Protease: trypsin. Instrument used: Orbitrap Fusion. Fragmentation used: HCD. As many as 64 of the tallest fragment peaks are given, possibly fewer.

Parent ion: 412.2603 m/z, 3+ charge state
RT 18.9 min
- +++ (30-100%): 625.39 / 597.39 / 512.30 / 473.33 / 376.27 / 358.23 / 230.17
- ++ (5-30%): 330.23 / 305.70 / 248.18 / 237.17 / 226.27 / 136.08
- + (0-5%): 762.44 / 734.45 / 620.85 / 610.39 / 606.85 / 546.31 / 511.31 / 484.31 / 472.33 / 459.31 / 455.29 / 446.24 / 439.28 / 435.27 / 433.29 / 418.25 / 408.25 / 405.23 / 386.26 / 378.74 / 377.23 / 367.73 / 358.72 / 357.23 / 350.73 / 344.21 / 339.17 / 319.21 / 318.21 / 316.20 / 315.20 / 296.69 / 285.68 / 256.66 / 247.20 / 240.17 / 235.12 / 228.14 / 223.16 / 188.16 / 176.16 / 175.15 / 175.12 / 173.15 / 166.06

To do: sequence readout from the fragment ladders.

Taking the precursor at m/z 412.2603 with its charge of 3+, we get a neutral mass of 1233.759 Da.

y ions, from the C-terminus, starting at water plus a proton (19.018):
y1 376.27: +357.25 = K(+229.16)
y2 473.33: +97.06 = P
y3 610.39: +137.06 = H
Last y ion to whole peptide (MH+): 624.38 = an open gap

b ions: N-terminus first, starting mass one proton (1.007):
b1 358.23: +357.22 = Q with the terminal +229.16
b3 512.30: +154.07 = a gap (could be G + P, in either order)
b4 625.39: +113.09 = L/I
b5 762.44: +137.05 = H
MH+ minus water minus the last b ion: 454.32 = a gap (could be K(+229.16) + P, in either order)

Partial sequence: (tmt)-Q{154.07}LHPK(tmt). Leu and Ile weigh the same, so both are written L.

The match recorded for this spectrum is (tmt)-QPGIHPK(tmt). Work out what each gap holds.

Gap 154.07 -> PG (154.074)
The peptide's calculated mass is 1233.760 Da.

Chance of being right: 99%
Annotated peaks:
tag ion	230.17
internal HP	235.12
y2^2	237.17
y3^2	305.70
a1	330.23
b1	358.23
y1	376.27
y6^2	439.28
y2	473.33
a3	484.31
b3	512.30
a4	597.39
y3	610.39
b4	625.39
a5	734.45
b5	762.44